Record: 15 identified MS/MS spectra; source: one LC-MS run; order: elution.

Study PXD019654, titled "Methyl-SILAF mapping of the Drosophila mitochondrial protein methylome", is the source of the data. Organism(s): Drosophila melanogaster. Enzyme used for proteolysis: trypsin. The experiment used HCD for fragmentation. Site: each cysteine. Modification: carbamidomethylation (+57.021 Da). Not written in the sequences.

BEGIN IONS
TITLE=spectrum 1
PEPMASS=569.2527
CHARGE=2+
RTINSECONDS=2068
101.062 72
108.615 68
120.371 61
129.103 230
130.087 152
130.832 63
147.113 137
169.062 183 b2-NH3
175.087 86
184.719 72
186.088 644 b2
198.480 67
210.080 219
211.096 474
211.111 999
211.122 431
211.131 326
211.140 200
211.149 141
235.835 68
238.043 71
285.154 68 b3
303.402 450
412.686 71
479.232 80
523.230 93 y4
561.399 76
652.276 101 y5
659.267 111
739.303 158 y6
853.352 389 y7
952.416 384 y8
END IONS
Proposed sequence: GQVNSESTCR 0.99
Calculated monoisotopic mass: 1136.4880 Da | Error: +2.5 ppm | Intensity explained: 30% | Backbone bonds with an ion: 5 of 9 | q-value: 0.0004

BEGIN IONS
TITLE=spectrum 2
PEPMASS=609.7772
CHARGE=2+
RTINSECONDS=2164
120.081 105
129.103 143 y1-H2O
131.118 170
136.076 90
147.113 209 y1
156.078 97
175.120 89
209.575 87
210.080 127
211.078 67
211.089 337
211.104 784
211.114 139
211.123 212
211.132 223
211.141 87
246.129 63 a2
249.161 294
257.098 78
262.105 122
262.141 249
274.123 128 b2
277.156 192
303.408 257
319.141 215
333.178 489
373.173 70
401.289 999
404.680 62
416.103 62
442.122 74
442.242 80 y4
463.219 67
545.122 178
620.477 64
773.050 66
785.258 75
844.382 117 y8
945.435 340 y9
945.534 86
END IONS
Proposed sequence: LCTGTDEHGTK 0.90
Calculated monoisotopic mass: 1217.5347 Da | Error: +4.3 ppm | Intensity explained: 15% | Backbone bonds with an ion: 4 of 10 | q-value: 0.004

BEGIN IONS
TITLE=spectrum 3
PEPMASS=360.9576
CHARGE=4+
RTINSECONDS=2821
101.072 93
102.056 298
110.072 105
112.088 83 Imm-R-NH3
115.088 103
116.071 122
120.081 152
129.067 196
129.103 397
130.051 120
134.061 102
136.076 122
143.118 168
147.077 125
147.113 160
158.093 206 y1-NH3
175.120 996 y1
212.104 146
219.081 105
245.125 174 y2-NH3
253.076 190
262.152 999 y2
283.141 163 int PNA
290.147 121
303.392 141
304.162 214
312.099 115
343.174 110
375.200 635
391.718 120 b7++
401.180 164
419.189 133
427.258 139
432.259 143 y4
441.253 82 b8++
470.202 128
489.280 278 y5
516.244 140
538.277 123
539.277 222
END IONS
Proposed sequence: RNKTPNAVAGAVSR 0.90
Calculated monoisotopic mass: 1439.7957 Da | Error: +3.9 ppm | Intensity explained: 39% | Backbone bonds with an ion: 6 of 13 | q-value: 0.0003

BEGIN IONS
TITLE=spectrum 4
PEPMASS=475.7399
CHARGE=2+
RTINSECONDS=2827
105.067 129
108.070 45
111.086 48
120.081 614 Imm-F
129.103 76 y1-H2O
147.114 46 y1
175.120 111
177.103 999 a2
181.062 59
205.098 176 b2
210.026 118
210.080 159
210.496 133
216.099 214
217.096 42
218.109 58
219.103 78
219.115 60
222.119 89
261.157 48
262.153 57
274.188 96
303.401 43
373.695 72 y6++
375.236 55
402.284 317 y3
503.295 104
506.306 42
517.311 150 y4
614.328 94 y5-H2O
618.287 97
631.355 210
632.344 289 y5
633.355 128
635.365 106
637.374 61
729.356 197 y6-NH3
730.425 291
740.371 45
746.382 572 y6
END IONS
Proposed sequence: GFNDDVRK 0.99
Calculated monoisotopic mass: 949.4617 Da | Error: +3.7 ppm | Intensity explained: 57% | Backbone bonds with an ion: 5 of 7 | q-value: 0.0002

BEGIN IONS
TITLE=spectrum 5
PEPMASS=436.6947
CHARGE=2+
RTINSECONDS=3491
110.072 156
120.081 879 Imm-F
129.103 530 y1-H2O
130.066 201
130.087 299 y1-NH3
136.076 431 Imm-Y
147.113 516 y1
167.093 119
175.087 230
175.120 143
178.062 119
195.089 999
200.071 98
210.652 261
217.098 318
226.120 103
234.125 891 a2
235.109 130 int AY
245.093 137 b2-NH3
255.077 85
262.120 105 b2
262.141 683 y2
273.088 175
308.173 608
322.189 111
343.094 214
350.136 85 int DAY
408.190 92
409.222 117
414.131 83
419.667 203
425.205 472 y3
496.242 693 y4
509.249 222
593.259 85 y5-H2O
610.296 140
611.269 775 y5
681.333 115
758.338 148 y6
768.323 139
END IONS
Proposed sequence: NFDAYDK 0.99
Calculated monoisotopic mass: 871.3712 Da | Error: +4.2 ppm | Intensity explained: 58% | Backbone bonds with an ion: 6 of 6 | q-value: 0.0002

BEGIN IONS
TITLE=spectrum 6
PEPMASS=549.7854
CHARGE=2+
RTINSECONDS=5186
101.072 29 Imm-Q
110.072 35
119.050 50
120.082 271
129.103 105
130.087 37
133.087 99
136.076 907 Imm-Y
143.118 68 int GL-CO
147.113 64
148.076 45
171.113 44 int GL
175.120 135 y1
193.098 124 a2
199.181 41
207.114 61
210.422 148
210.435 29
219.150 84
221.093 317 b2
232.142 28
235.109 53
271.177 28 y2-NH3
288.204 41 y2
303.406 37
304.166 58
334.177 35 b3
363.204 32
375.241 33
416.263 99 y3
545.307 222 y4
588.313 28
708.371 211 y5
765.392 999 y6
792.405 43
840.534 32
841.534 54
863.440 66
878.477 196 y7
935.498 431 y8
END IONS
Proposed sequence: YGLGYEQLR 0.99
Calculated monoisotopic mass: 1097.5506 Da | Error: +5.2 ppm | Intensity explained: 72% | Backbone bonds with an ion: 8 of 8 | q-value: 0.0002

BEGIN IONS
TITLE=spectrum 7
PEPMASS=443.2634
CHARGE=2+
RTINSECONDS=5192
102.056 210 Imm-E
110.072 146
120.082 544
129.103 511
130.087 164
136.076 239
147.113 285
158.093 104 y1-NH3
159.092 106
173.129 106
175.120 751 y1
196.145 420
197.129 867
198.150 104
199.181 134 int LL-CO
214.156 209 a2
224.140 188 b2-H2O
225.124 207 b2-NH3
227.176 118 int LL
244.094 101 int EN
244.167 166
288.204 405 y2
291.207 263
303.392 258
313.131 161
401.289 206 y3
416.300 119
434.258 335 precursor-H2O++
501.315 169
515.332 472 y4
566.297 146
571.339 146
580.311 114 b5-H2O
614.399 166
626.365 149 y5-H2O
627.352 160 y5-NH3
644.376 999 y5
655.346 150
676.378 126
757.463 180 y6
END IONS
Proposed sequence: QLENLLR 0.99
Calculated monoisotopic mass: 884.5080 Da | Error: +4.8 ppm | Intensity explained: 48% | Backbone bonds with an ion: 6 of 6 | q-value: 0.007

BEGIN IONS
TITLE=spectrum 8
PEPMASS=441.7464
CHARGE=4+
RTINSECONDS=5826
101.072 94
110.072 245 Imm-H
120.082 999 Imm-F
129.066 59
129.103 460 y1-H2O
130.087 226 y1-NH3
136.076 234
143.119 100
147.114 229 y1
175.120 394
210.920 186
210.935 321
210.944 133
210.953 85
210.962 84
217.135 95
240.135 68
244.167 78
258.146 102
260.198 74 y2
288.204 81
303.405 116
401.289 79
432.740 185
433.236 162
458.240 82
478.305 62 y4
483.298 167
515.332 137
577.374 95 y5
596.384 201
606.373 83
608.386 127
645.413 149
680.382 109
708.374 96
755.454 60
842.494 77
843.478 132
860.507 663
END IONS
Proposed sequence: SKKFEADHPFVFAIK 0.90
Calculated monoisotopic mass: 1762.9406 Da | Error: +9.0 ppm | Intensity explained: 34% | Backbone bonds with an ion: 4 of 14 | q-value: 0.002

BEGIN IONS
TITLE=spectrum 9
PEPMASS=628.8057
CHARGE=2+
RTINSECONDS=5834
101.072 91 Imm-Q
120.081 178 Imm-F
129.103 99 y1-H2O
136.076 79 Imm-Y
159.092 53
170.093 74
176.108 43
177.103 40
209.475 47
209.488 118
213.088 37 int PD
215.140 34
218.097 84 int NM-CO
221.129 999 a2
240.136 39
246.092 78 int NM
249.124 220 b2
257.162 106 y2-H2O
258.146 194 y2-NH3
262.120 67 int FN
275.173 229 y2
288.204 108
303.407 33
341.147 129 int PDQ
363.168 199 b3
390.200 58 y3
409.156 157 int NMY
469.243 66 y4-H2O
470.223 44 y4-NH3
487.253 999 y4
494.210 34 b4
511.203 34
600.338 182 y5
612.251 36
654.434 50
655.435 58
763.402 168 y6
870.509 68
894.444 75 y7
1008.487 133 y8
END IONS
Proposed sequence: TFNMYIPDQK 0.99
Calculated monoisotopic mass: 1255.5907 Da | Error: +4.9 ppm | Intensity explained: 85% | Backbone bonds with an ion: 7 of 9 | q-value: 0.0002

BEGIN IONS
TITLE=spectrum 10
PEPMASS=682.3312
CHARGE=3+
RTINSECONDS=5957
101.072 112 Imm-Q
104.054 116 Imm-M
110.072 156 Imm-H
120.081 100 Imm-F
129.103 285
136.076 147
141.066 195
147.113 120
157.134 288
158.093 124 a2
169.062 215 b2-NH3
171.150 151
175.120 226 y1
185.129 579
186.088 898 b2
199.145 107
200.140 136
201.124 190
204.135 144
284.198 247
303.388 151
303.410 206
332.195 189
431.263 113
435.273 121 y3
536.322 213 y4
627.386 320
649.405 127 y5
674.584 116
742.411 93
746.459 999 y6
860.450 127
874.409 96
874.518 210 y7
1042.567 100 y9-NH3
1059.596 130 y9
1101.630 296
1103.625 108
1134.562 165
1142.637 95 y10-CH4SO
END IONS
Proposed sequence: ANIGDCHAM(+15.99)GQQPLTFLR 0.90
Calculated monoisotopic mass: 2043.9619 Da | Error: +4.8 ppm | Intensity explained: 46% | Backbone bonds with an ion: 8 of 17 | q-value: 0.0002
Probably mixed in: LAVVANPSHLEAVDPVVQGK, 3+, precursor 681.72. Ions: y1 147.113, b2 185.129, y2 204.135, b3 284.198, y3 332.195, y4 431.263, y6 627.386, y7 742.411

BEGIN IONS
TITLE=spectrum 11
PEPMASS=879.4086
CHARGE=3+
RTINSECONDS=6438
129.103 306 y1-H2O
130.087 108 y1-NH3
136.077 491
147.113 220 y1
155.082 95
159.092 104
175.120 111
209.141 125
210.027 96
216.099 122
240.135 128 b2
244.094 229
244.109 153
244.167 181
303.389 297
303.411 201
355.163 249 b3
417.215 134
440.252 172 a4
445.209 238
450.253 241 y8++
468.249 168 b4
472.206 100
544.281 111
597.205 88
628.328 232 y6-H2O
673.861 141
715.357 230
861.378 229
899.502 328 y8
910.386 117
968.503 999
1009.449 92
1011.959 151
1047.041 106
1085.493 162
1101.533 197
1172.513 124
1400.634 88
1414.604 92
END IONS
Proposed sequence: (-17.03)-QKDIFSMDVTEEESDPREVEAAK 0.90
Calculated monoisotopic mass: 2635.1959 Da | Error: +3.0 ppm | Intensity explained: 28% | Backbone bonds with an ion: 5 of 22 | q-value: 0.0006

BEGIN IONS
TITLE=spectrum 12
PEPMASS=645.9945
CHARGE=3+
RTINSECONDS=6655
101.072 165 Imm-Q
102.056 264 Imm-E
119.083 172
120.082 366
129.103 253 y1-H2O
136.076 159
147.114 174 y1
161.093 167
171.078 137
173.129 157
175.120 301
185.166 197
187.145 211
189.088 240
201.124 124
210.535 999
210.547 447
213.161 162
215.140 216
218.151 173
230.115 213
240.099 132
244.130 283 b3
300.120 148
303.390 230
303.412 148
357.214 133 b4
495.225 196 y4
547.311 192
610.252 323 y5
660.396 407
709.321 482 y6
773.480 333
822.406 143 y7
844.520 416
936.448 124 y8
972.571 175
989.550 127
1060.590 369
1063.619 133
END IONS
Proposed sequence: SGVLVSLSEQNLVDCSTK 0.90
Calculated monoisotopic mass: 1934.9619 Da | Error: -0.1 ppm | Intensity explained: 26% | Backbone bonds with an ion: 8 of 17 | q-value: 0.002
Probably mixed in: TSEQALLDTIAK, 2+, precursor 645.36. Ions: b2 189.088, y2 218.151, y5 547.311, y6 660.396, y7 773.480, y8 844.520, y9 972.571

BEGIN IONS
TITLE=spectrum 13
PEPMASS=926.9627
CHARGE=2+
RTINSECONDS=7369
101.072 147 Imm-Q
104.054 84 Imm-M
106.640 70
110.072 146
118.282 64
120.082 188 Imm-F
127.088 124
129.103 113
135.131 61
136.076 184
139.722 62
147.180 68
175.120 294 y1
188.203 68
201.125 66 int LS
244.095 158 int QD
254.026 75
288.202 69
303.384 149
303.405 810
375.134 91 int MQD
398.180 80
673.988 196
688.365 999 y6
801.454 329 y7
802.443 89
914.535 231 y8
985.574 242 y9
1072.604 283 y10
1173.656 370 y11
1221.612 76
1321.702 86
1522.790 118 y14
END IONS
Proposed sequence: AMQDSFTSAIIPLSTDR 0.99
Calculated monoisotopic mass: 1851.9037 Da | Error: +3.9 ppm | Intensity explained: 58% | Backbone bonds with an ion: 8 of 16 | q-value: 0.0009

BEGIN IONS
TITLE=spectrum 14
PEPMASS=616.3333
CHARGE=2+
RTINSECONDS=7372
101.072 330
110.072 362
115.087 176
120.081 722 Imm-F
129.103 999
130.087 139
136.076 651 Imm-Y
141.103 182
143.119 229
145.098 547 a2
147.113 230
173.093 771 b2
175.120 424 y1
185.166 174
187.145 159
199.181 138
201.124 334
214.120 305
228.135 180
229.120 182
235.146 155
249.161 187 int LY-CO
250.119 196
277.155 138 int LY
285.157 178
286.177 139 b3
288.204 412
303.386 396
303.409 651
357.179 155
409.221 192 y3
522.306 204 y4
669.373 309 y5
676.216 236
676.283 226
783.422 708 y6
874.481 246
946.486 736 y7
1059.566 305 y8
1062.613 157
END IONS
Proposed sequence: TALYNFLYAR 0.90
Calculated monoisotopic mass: 1230.6397 Da | Error: +10.0 ppm | Intensity explained: 46% | Backbone bonds with an ion: 7 of 9 | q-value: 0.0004

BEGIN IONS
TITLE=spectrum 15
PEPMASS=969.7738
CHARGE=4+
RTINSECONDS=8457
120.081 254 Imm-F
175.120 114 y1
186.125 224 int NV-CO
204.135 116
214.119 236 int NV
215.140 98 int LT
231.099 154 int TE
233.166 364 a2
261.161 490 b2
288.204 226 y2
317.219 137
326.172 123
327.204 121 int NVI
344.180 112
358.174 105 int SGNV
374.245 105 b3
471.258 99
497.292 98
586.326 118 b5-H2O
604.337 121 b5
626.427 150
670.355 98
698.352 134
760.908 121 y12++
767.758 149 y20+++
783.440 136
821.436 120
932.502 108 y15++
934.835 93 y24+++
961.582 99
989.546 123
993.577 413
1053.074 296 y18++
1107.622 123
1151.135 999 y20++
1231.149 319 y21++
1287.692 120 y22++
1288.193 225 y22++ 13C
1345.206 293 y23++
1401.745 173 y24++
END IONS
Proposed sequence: LFLTELSGNVIDLCPVGALTNKPYSFVARPWEIR 0.90
Calculated monoisotopic mass: 3875.0444 Da | Error: +5.6 ppm | Intensity explained: 73% | Backbone bonds with an ion: 13 of 33 | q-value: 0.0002